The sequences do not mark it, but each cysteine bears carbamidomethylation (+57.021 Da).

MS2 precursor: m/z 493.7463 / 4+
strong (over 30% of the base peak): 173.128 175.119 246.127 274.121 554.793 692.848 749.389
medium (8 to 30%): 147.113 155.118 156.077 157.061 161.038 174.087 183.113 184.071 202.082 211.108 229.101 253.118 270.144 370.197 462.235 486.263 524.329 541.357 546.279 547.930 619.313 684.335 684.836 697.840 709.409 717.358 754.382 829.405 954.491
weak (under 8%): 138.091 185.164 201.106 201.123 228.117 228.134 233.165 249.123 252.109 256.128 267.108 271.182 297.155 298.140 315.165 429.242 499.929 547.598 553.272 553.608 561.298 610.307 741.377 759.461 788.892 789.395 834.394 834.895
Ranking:
1. NSICIFEHNMGQPLRR: 99%
Modifications: only the fixed ones
Chemical formula: C83H134N28O24S2
Mass error: -0.3 ppm
Intensity explained: 74%
Cleavages seen: 10 of 15
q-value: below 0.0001
From protein: Amine oxidase (aoc2, A0A8C4DNA7)
Location: 414-429
Species: Dicentrarchus labrax
Fragment annotation: internal-SI-CO at 173.128, a2 at 174.087, y1 at 175.119, internal-SI-H2O at 183.113, b2-H2O at 184.071, internal-SI at 201.123, b2 at 202.082, internal-IC-CO at 246.127, internal-HN at 252.109, internal-EH at 267.108, y4²⁺ at 271.182, internal-IC at 274.121, b3-H2O at 297.155, b3-NH3 at 298.140, b3 at 315.165, y9³⁺ at 370.197, y7²⁺ at 429.242, y11³⁺ at 462.235, y8²⁺ at 486.263, y12³⁺ at 499.929, y4-NH3 at 524.329, y4 at 541.357, y9-NH3²⁺ at 546.279, y13³⁺ at 553.272, y13³⁺ iso1 at 553.608, y9²⁺ at 554.793, y10-H2O²⁺ at 610.307, y10²⁺ at 619.313, y11-NH3²⁺ at 684.335, y11-NH3²⁺ iso1 at 684.836, y11²⁺ at 692.848, y6-NH3 at 709.409, y12²⁺ at 749.389, y13²⁺ at 829.405, y8-NH3 at 954.491

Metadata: The sample originates from Dicentrarchus labrax. Sample conditions: material: liver; time: 85 days of feeding. enzyme=trypsin. The instrument was Q Exactive.